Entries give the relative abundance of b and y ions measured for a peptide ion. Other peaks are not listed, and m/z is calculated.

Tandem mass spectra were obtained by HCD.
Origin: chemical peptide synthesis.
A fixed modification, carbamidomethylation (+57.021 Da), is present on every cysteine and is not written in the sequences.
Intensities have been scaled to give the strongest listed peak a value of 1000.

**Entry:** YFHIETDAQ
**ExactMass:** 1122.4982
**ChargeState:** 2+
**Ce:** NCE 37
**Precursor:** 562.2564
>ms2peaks
• 147.076|720 [y1]
• 218.114|130 [y2]
• 345.666|20 [b5++]
• 448.198|1000 [b3]
• 561.282|170 [b4]
• 690.325|140 [b5]
• 791.372|40 [b6]
• 906.399|160 [b7]
• 977.436|30 [b8]

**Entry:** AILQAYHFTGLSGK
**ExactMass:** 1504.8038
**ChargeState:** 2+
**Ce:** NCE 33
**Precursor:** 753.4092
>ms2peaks
• 147.113|230 [y1]
• 185.128|1000 [b2]
• 204.134|420 [y2]
• 291.166|700 [y3]
• 298.213|300 [b3]
• 404.250|80 [y4]
• 423.727|110 [y8++]
• 426.271|160 [b4]
• 461.272|270 [y5]
• 497.308|220 [b5]
• 505.259|60 [y9++]
• 540.777|150 [y10++]
• 562.320|450 [y6]
• 604.807|280 [y11++]
• 660.372|70 [b6]
• 661.349|960 [y12++]
• 709.388|680 [y7]
• 717.891|110 [y13++]
• 797.430|170 [b7]
• 846.447|810 [y8]
• 944.499|110 [b8]
• 1009.510|650 [y9]
• 1045.547|80 [b9]
• 1080.547|840 [y10]
• 1102.568|100 [b10]
• 1208.606|320 [y11]
• 1215.652|120 [b11]
• 1302.684|40 [b12]
• 1321.690|300 [y12]
• 1359.706|20 [b13]

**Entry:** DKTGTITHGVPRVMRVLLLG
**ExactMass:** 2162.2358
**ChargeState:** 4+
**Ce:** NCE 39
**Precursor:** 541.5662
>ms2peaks
• 173.092|60 [b3++]
• 189.123|160 [y2]
• 244.129|150 [b2]
• 345.177|40 [b3]
• 482.962|330 [y13+++]
• 503.246|50 [b5]
• 516.645|110 [y14+++]
• 554.340|60 [y15+++]
• 577.366|170 [y10++]
• 588.022|50 [y16+++]
• 607.029|150 [y17+++]
• 616.330|40 [b6]
• 621.352|40 [b17+++]
• 626.900|70 [y11++]
• 640.712|130 [y18+++]
• 655.410|1000 [y12++]
• 683.410|20 [y19+++]
• 717.378|40 [b7]
• 723.940|750 [y13++]
• 774.464|910 [y14++]
• 831.006|250 [y15++]
• 881.530|130 [y16++]
• 900.570|30 [y8]
• 910.040|140 [y17++]

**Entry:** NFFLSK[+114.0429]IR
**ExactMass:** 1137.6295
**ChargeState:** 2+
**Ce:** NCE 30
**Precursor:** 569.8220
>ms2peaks
• 175.119|80 [y1]
• 262.119|360 [b2]
• 288.203|70 [y2]
• 365.732|20 [y5++]
• 409.187|380 [b3]
• 439.266|50 [y6++]
• 512.801|40 [y7++]
• 522.271|20 [b4]
• 530.341|110 [y3]
• 617.373|690 [y4]
• 730.457|770 [y5]
• 877.525|1000 [y6]
• 1024.594|20 [y7]

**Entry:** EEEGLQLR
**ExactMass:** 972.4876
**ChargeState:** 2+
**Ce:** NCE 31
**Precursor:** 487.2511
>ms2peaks
• 175.119|300 [y1]
• 259.092|140 [b2]
• 265.176|30 [y4++]
• 288.203|470 [y2]
• 416.262|810 [y3]
• 529.346|230 [y4]
• 586.367|1000 [y5]
• 715.410|760 [y6]
• 844.452|50 [y7]

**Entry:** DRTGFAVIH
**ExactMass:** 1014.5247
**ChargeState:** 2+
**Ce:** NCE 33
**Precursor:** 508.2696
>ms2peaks
• 156.077|1000 [y1]
• 269.161|170 [y2]
• 272.135|10 [b2]
• 324.659|20 [b6++]
• 450.756|70 [y8++]
• 577.273|20 [b5]
• 648.310|140 [b6]
• 747.378|300 [b7]
• 860.462|230 [b8]

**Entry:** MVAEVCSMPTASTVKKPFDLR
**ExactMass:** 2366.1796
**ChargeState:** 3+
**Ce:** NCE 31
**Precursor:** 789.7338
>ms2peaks
• 175.119|110 [y1]
• 231.116|540 [b2]
• 288.203|1000 [y2]
• 302.153|300 [b3]
• 431.196|270 [b4]
• 530.264|40 [b5]
• 595.848|10 [y10++]
• 631.367|50 [y11++]
• 647.351|450 [y5]
• 681.891|40 [y12++]
• 730.417|660 [y13++]
• 775.446|180 [y6]
• 795.937|170 [y14++]
• 839.453|200 [y15++]
• 903.541|190 [y7]
• 919.469|370 [y16++]
• 969.003|180 [y17++]
• 1002.609|80 [y8]
• 1033.524|80 [y18++]
• 1069.043|110 [y19++]
• 1103.657|70 [y9]
• 1118.577|10 [y20++]
• 1190.689|120 [y10]
• 1261.726|60 [y11]
• 1362.774|50 [y12]
• 1459.827|300 [y13]
• 1590.867|30 [y14]
• 1677.899|20 [y15]